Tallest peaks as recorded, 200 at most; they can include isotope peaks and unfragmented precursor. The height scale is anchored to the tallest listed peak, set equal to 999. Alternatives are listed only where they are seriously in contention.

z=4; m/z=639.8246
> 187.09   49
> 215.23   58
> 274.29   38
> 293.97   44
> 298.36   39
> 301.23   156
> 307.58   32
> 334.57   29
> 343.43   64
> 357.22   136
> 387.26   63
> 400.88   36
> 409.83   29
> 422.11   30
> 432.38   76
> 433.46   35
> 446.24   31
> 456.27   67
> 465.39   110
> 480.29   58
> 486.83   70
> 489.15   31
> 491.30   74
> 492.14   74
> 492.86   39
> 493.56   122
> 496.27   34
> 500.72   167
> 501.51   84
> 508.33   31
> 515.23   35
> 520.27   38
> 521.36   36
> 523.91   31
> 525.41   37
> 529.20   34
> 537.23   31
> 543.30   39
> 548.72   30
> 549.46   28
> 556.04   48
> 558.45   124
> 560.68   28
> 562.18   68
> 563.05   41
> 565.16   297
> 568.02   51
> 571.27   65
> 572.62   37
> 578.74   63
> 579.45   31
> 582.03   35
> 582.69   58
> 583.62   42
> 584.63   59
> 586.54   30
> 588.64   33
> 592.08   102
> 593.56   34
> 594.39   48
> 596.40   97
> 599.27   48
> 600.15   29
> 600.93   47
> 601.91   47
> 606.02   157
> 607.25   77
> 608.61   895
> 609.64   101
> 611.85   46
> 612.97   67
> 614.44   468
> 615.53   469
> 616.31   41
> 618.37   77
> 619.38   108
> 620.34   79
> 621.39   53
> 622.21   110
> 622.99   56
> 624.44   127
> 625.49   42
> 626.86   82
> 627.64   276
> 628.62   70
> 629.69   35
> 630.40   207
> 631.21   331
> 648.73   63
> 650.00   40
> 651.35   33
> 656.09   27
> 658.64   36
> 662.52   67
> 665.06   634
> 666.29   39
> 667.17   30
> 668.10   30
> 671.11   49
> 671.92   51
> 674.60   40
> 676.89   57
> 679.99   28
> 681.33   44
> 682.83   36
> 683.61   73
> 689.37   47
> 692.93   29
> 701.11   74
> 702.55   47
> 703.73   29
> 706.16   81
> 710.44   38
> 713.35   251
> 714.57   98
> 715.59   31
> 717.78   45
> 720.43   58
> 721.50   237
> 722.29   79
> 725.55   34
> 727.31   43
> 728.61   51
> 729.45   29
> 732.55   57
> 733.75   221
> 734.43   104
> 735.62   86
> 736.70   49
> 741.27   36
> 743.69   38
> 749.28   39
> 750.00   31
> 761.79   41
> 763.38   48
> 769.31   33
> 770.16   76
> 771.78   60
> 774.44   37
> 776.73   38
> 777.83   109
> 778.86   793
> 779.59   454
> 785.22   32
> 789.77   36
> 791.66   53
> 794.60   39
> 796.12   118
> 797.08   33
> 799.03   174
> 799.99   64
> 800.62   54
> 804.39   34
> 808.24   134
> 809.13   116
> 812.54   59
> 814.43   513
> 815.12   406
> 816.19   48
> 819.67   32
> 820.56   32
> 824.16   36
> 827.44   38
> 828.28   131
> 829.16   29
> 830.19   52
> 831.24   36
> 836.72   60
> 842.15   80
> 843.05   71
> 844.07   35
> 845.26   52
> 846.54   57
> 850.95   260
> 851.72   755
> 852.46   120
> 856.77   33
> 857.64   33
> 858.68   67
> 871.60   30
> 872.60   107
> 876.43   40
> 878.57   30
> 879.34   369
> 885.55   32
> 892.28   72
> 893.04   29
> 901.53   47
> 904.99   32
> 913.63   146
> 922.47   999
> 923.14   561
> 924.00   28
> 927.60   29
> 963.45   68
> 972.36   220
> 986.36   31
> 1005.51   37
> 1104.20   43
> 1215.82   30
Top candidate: VAKDTVVSEADLLSFYEEEKQR
Confidence in the match: 99%
Monoisotopic mass: 2555.2755 Da
Mass error: -2.4 ppm
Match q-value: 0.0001
Residues whose order the peaks leave open: V1-A2, K3-T5, S14-E17, E18-R22
Peak identities:
- y5, 689.37
- y9^2, 608.61
- y10^2, 665.06
- y11^2, 721.50
- y12^2, 778.86
- y13^2, 814.43
- y14^2, 879.34
- y15^2, 922.47
- y16^2, 972.36
- y20^3, 796.12
- b5, 515.23
- b6, 614.44
- b7, 713.35
- b7^2, 357.22
- b9^2, 465.39
- b10^2, 500.72
- b11^2, 558.45
- y15-18^2, 913.63
- b6-18, 596.40
- b12-18^2, 606.02
- b14-18^2, 706.16

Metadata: Species in the dataset: Bathymodiolus thermophilus and Bathymodiolus azoricus. The protease used was trypsin. MS2 resolution: low (0.5 m/z tolerance).